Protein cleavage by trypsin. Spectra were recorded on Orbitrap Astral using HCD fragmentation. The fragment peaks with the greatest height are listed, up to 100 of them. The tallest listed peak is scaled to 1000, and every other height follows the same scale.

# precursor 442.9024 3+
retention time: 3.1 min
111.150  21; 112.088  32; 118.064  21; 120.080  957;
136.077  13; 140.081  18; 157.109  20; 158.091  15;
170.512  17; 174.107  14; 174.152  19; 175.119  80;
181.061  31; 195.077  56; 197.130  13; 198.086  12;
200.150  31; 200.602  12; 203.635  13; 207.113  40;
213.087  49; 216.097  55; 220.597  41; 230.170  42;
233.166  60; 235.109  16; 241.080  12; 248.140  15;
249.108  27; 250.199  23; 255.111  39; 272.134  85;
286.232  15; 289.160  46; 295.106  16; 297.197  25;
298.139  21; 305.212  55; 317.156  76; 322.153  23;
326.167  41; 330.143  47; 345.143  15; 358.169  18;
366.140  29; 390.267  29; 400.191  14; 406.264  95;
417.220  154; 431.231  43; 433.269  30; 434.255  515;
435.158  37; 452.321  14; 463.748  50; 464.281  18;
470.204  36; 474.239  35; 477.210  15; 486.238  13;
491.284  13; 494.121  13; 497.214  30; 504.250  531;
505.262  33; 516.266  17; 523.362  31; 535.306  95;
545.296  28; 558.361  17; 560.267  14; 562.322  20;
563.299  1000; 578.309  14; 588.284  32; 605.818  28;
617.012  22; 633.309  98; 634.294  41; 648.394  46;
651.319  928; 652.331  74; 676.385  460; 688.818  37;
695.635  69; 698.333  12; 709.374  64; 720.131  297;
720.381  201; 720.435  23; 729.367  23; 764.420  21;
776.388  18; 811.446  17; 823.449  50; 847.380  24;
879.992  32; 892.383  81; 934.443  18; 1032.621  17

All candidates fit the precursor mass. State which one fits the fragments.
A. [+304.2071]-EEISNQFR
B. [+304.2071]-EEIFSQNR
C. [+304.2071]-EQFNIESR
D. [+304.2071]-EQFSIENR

B

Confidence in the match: high, 99%
Annotated peaks:
| m/z | ion |
|---|---|
| 175.119 | y1 |
| 289.160 | y2 |
| 417.220 | y3 |
| 504.250 | y4 |
| 651.319 | y5 |
| 326.167 | y5 2+ |
| 764.420 | y6 |
| 434.255 | b1 |
| 563.299 | b2 |
| 676.385 | b3 |
| 823.449 | b4 |
| 157.109 | y1-H2O |
| 158.091 | y1-NH3 |
| 272.134 | y2-NH3 |
| 400.191 | y3-NH3 |
| 200.602 | y3-NH3 2+ |
| 486.238 | y4-H2O |
| 633.309 | y5-H2O |
| 634.294 | y5-NH3 |
| 317.156 | y5-H2O 2+ |
| 545.296 | b2-H2O |
| 406.264 | a1 |
| 535.306 | a2 |
| 648.394 | a3 |
| 198.086 | internal SQ-H2O |
| 207.113 | internal FS-CO |
| 216.097 | internal SQ |
| 235.109 | internal FS |
| 330.143 | internal SQN |
| 477.210 | internal FSQN |
| 112.088 | immonium R-NH3 |
| 120.080 | immonium F |
| 305.212 | tag ion |